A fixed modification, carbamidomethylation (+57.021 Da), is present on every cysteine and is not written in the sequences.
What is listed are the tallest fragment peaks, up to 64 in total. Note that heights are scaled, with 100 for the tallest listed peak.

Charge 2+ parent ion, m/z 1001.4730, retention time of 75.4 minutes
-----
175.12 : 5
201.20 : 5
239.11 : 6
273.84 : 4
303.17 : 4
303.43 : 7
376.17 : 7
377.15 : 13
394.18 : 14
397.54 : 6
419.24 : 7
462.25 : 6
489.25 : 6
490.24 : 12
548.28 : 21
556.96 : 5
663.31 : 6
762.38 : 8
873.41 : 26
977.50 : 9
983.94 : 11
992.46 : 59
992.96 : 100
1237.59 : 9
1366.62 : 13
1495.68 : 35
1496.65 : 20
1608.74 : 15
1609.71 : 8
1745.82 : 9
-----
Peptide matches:
  QQHIEEMESKVDEMIR - 99%
Modified residues: none
Calculated monoisotopic mass: 2000.9296 Da
Mass error: +0.9 ppm
Intensity explained: 83%
Cleavages seen: 11 of 15
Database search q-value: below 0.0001
Protein match: Ribonuclease Y (rny, A0ABN3Z8I5)
Taxon: Bacillus atrophaeus
Matched peaks: 992.96 (p-NH3++), 992.46 (p-H2O++), 1495.68 (y12+), 873.41 (y14++), 548.28 (y4+), 1608.74 (y13+), 394.18 (b3+), 377.15 (b3-NH3+), 1366.62 (y11+), 490.24 (b4-NH3+), 1237.59 (y10+), 977.50 (y8+), 1745.82 (y14+), 762.38 (y6+), 376.17 (b3-H2O+), 419.24 (y3+), 489.25 (y8++), 239.11 (b2-H2O+), 663.31 (y5+), 175.12 (y1+)

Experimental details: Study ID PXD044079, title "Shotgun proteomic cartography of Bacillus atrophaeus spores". Organism of origin: Bacillus atrophaeus ATCC 9372. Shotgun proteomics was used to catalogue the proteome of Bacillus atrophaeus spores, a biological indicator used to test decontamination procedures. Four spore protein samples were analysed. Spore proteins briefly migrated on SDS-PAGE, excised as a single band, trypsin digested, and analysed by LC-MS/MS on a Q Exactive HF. The sample was digested using trypsin. Instrument used: Q Exactive HF.